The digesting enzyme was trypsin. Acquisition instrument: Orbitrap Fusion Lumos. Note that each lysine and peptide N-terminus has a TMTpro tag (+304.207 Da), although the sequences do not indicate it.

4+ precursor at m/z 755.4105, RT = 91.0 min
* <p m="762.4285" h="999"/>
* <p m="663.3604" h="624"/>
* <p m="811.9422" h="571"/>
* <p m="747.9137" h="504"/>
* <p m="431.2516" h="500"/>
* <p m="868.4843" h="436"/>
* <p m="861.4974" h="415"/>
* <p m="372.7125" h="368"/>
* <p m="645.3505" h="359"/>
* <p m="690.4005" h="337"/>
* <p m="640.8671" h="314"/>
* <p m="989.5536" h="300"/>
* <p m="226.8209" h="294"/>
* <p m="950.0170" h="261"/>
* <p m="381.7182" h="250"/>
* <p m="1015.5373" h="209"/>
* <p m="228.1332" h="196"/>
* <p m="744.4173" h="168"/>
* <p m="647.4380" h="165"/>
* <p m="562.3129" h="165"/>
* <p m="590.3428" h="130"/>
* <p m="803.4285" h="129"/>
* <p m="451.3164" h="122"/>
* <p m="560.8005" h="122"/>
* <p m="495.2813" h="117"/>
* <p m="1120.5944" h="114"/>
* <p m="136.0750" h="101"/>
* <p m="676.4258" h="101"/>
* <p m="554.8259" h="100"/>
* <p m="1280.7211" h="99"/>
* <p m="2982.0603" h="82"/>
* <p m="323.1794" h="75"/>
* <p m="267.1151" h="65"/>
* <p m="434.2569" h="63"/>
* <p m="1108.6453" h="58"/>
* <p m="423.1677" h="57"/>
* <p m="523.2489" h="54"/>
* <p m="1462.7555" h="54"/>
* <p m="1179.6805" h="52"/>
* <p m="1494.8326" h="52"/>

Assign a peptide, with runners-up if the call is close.
EGATVVQMYLQDVTASMSRPVK - very high

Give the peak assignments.
136.0750 [Y immonium], 228.1332 [internal VQ], 423.1677 [internal QMY], 434.2569 [b1], 451.3164 [y1], 554.8259 [y7++], 562.3129 [b3], 590.3428 [y8++], 640.8671 [y9++], 645.3505 [b4-H2O], 647.4380 [y3], 663.3604 [b4], 690.4005 [y10++], 744.4173 [b5-H2O], 747.9137 [y11++], 762.4285 [b5], 803.4285 [y12-NH3++], 811.9422 [y12++], 861.4974 [b6], 868.4843 [y13++], 950.0170 [y14++], 989.5536 [b7], 1015.5373 [y15++], 1108.6453 [y7], 1120.5944 [b8], 1179.6805 [y8], 1280.7211 [y9], 1494.8326 [y11]

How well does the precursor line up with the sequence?
-1.5 ppm, based on a calculated m/z of 755.4117.

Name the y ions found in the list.
y1, y3, y7, y8, y9, y10, y11, y12, y13, y14 and y15.

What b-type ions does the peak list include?
b1, b3, b4, b5, b6, b7 and b8.

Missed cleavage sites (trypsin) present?
None were missed.